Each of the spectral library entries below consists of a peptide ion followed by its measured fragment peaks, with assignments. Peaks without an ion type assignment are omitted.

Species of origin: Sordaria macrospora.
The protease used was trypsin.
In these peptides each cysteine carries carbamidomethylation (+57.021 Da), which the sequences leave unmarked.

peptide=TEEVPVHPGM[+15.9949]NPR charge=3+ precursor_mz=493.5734
102.0536 : 6 [imm(E)]
110.0713 : 37 [imm(H)]
169.1336 : 9 [internal VP-CO]
197.1284 : 5 [internal VP]
201.1233 : 12 [internal EV-CO]
203.1024 : 66 [a2]
213.0865 : 5 [b2-H2O]
229.1169 : 4 [internal EV]
231.0974 : 41 [b2]
235.1187 : 4 [internal HP]
237.1333 : 5 [internal VH]
241.0816 : 2 [internal EE-H2O]
259.0928 : 5 [internal EE]
272.1710 : 3 [y2]
312.1657 : 7 [y6-CH4SO++]
326.1714 : 3 [internal EVP]
334.1871 : 22 [internal PVH]
342.1277 : 4 [b3-H2O]
344.1649 : 12 [y6++]
360.1393 : 14 [b3]
433.2530 : 2 [internal VPVH]
459.2084 : 2 [b4]
462.2275 : 3 [y8++]
526.2743 : 4 [y5-CH4SO]
590.2678 : 6 [y5]
615.8064 : 7 [y11-H2O++]
623.3260 : 64 [y6-CH4SO]
687.3235 : 100 [y6]
760.3823 : 21 [y7-CH4SO]
824.3831 : 62 [y7]
859.4496 : 4 [y8-CH4SO]
923.4595 : 5 [y8]
956.5050 : 39 [y9-CH4SO]
1020.5051 : 87 [y9]
1055.5796 : 7 [y10-CH4SO]
1119.5775 : 22 [y10]
1248.6204 : 12 [y11]
Match probability: 99%

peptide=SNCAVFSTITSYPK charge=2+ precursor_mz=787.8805
120.0809 : 10 [imm(F)]
129.1021 : 12 [y1-H2O]
130.0859 : 4 [y1-NH3]
133.0428 : 39 [imm(C(cam))]
136.0756 : 8 [imm(Y)]
147.1130 : 11 [y1]
185.0554 : 5 [b2-NH3]
202.0821 : 30 [b2]
204.0801 : 11 [internal CA-CO]
215.1385 : 5 [internal TI]
226.1550 : 9 [y2-H2O]
232.0748 : 25 [internal CA]
244.1651 : 54 [y2]
275.0807 : 7 [internal NC]
331.1422 : 27 [internal CAV]
345.0852 : 8 [b3-NH3]
346.1184 : 7 [internal NCA]
362.1118 : 44 [b3]
407.2287 : 21 [y3]
416.1235 : 19 [b4-NH3]
433.1486 : 33 [b4]
494.2584 : 18 [y4]
504.2210 : 7 [a5]
515.1878 : 11 [b5-NH3]
532.2112 : 14 [b5]
595.3071 : 22 [y5]
708.3862 : 10 [y6]
809.4393 : 17 [y7]
896.4722 : 45 [y8]
1025.5255 : 5 [y9-H2O]
1043.5389 : 100 [y9]
1142.6160 : 17 [y10]
1213.6321 : 8 [y11]
Match probability: 99%

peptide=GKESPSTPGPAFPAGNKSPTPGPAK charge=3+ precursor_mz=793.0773
169.0970 : 6 [b2-NH3]
186.1235 : 19 [b2]
226.1184 : 4 [internal GPA]
268.1293 : 5 [internal PST-H2O]
286.1402 : 3 [internal PST]
297.1553 : 10 [b3-H2O]
315.1667 : 11 [b3]
315.2042 : 5 [y3]
323.1707 : 9 [internal PGPA]
373.1713 : 6 [internal SPST]
384.1881 : 3 [b4-H2O]
402.1978 : 17 [b4]
468.2576 : 3 [internal PAGNK]
469.2766 : 27 [y5]
470.2428 : 12 [internal PGPAF]
667.3765 : 16 [y7]
669.3177 : 7 [b7-H2O]
687.3319 : 12 [b7]
754.4066 : 26 [y8]
787.4072 : 3 [p-NH3+++]
837.4387 : 2 [y18-NH3++]
841.4000 : 6 [b9]
882.5032 : 6 [y9]
887.9598 : 2 [y19-NH3++]
988.5262 : 9 [y21++]
991.4958 : 3 [b11-H2O]
996.5571 : 3 [y10]
1009.4919 : 19 [b11]
1053.5723 : 17 [y11]
1124.6047 : 10 [y12]
1128.5642 : 3 [a12]
1138.5642 : 3 [b12-H2O]
1139.5461 : 2 [b12-NH3]
1156.5593 : 25 [b12]
1203.6405 : 4 [y13-H2O]
1204.6436 : 7 [y13-NH3]
1221.6597 : 100 [y13]
1368.7179 : 11 [y14]
1536.8047 : 10 [y16]
1593.8339 : 3 [y17]
1690.8934 : 50 [y18]
1791.9442 : 6 [y19]
2046.0466 : 3 [y22-NH3]
Match probability: 99%

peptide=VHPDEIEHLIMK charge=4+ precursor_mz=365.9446
104.0531 : 11 [imm(M)]
110.0713 : 86 [imm(H)]
129.1021 : 41 [y1-H2O]
130.0863 : 32 [y1-NH3]
147.1126 : 48 [y1]
185.0919 : 3 [internal PD-CO]
199.1798 : 3 [internal LI-CO]
209.1393 : 15 [a2]
213.0860 : 11 [internal PD]
223.1549 : 3 [internal HL-CO]
227.1746 : 3 [internal LI]
235.1185 : 9 [internal HP]
237.1342 : 100 [b2]
245.0771 : 3 [internal DE]
249.0983 : 31 [internal EH-H2O]
251.1497 : 10 [internal HL]
267.1090 : 16 [internal EH]
278.1532 : 40 [y2]
342.1279 : 18 [internal PDE]
350.1460 : 8 [internal HPD]
362.1829 : 24 [internal IEH-H2O]
364.2336 : 8 [internal HLI]
380.1940 : 25 [internal IEH]
385.7138 : 2 [y6++]
391.2421 : 18 [y3]
449.2121 : 13 [b4]
479.1849 : 4 [internal HPDE]
493.2773 : 11 [internal IEHL]
504.3205 : 22 [y4]
578.2573 : 15 [b5]
604.3103 : 5 [y10-NH3++]
641.3751 : 22 [y5]
721.3154 : 5 [internal PDEIEH]
752.4122 : 18 [y6-H2O]
770.4154 : 11 [y6]
Match probability: 99%

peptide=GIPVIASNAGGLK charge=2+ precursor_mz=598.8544
84.0808 : 1 [imm(K-NH3)]
86.0968 : 20 [imm(L/I)]
129.1026 : 3 [y1-H2O]
130.0864 : 1 [y1-NH3]
143.1179 : 13 [a2]
147.1124 : 3 [y1]
169.1335 : 59 [internal PV-CO]
171.1120 : 3 [b2]
183.1491 : 1 [internal IP-CO]
197.1283 : 53 [internal PV]
211.1432 : 2 [internal IP]
268.1658 : 6 [b3]
310.2120 : 12 [internal IPV]
367.2334 : 4 [b4]
374.2386 : 3 [y4]
381.2519 : 4 [internal PVIA]
415.7379 : 1 [y9++]
445.2771 : 4 [y5]
513.8016 : 16 [y11++]
559.3162 : 4 [y6]
646.3525 : 23 [y7]
717.3900 : 55 [y8]
812.4629 : 2 [y9-H2O]
830.4733 : 100 [y9]
929.5458 : 19 [y10]
1026.5920 : 12 [y11]
Match probability: 99%

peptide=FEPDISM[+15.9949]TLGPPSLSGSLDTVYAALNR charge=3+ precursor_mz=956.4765
213.0866 : 11 [internal PD]
249.1223 : 10 [a2]
272.1343 : 3 [y2-NH3]
277.1192 : 12 [b2]
289.1612 : 10 [y2]
298.1754 : 6 [internal PSL]
326.1704 : 11 [internal PDI]
339.1653 : 3 [internal GPPS]
402.2467 : 13 [y3]
413.2015 : 6 [internal PDIS]
473.2840 : 23 [y4]
482.2615 : 4 [internal PPSLS]
539.2822 : 4 [internal PPSLSG]
544.3212 : 31 [y5]
560.2394 : 6 [internal PDISM[+15.9949]]
574.2897 : 3 [a5]
602.2819 : 9 [b5]
707.3857 : 100 [y6]
806.4507 : 26 [y7]
872.4500 : 5 [y17-NH3++]
907.5010 : 39 [y8]
1004.5026 : 5 [y9-H2O]
1005.4928 : 5 [y9-NH3]
1022.5245 : 70 [y9]
1032.4689 : 14 [b9-H2O]
1050.4796 : 20 [b9]
1089.4866 : 9 [b10-H2O]
1107.4994 : 15 [b10]
1135.6036 : 21 [y10]
1222.6332 : 11 [y11]
1262.6377 : 2 [y12-NH3]
1279.6678 : 36 [y12]
1348.6741 : 11 [y13-H2O]
1366.7009 : 22 [y13]
1760.9131 : 17 [y17]
1761.9095 : 24 [y17 iso1]
Match probability: 99%